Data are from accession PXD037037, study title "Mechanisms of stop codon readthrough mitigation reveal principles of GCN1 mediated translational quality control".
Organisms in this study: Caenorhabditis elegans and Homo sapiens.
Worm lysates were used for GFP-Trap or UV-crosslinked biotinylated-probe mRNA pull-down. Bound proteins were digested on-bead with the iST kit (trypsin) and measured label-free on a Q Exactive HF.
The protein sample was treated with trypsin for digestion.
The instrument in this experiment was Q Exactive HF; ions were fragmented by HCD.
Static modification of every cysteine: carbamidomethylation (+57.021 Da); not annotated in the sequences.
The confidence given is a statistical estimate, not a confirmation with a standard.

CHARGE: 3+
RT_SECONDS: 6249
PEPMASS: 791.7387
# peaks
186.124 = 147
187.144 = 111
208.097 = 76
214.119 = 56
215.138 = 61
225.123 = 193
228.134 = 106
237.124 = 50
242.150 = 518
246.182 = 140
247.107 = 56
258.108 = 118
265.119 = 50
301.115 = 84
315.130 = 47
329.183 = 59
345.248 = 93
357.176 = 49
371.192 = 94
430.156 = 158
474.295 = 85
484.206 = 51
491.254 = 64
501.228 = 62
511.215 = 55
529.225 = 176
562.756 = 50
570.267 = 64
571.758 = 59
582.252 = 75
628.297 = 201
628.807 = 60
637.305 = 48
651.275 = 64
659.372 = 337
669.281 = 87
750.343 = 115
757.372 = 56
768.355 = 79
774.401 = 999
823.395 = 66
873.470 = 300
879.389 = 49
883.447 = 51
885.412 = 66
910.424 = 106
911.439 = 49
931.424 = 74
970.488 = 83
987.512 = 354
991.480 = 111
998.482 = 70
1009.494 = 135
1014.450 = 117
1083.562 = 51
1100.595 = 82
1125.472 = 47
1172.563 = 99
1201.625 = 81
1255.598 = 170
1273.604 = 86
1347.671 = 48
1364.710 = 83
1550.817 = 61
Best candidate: LQESEVHSVYTLNVN(+0.98)GQEVVK (0.99)
Calculated mass: 2372.1860 Da | Mass error: +3.5 ppm | Explained intensity: 77% | Cleavages seen: 14 of 20 | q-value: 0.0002 | Protein: Vitellogenin-5 (vit-5, P06125) | Species: Caenorhabditis elegans | Observed mass: 2372.194 Da | Residues the ladder does not order: L1-Q2, S4-H7, G16-Q17, V20-K21
Identified fragments: 186.124: int NV-CO, 187.144: int TL-CO, 214.119: int NV, 215.138: int TL, 225.123: b(2)-NH3, 228.134: int LN, 237.124: int YT-CO, 242.150: b(2), 246.182: y(2), 247.107: int YT-H2O, 258.108: int QE, 265.119: int YT, 301.115: int N(+0.98)GQ, 315.130: int GQE, 329.183: int TLN, 345.248: y(3), 357.176: int QEV, 371.192: b(3), 430.156: int N(+0.98)GQE, 474.295: y(4), 628.297: b(11)-H2O 2+, 637.305: b(11) 2+, 659.372: y(6), 757.372: y(7)-NH3, 774.401: y(7), 823.395: b(7), 873.470: y(8), 910.424: b(8), 970.488: y(9)-NH3, 987.512: y(9), 991.480: b(9)-H2O, 1009.494: b(9), 1083.562: y(10)-NH3, 1100.595: y(10), 1172.563: b(10), 1255.598: b(11)-H2O, 1273.604: b(11), 1347.671: y(12)-NH3, 1364.710: y(12), 1550.817: y(14)